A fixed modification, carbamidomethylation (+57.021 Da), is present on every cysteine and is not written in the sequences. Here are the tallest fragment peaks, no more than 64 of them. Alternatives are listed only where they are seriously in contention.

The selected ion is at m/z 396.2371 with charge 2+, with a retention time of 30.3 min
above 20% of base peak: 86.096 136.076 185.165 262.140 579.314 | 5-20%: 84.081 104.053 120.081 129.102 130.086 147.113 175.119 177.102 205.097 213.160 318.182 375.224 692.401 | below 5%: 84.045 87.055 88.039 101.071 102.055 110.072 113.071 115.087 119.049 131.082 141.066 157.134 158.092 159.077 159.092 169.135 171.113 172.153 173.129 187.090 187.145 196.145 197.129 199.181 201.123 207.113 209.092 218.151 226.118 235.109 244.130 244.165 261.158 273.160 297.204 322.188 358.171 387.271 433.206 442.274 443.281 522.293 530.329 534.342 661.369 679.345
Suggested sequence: VIGFIDK 0.99
PTMs: none; Theoretical neutral mass: 790.4589 Da; Mass error: +1.0 ppm; Protein match: Unconventional myosin-Id (MYO1D, O94832); Protein's organism: Homo sapiens; Order not shown by the fragments: none
Fragment ions:
ion	m/z
K-17 immonium	84.081
L/I immonium	86.096
D immonium	88.039
F immonium	120.081
y1-18	129.102
y1-17	130.086
y1	147.113
internal IG	171.113
internal GF-28	177.102
a2	185.165
internal GF	205.097
b2	213.160
y2-18	244.130
internal FI	261.158
y2	262.140
internal IGF	318.182
y3	375.224
internal GFID	433.206
y4	522.293
b5	530.329
y5	579.314
y6	692.401

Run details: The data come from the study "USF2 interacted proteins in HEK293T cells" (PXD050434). The origin of the sample is Homo sapiens. Cleavage enzyme: trypsin. Instrument = Orbitrap Exploris 240; fragmentation = HCD.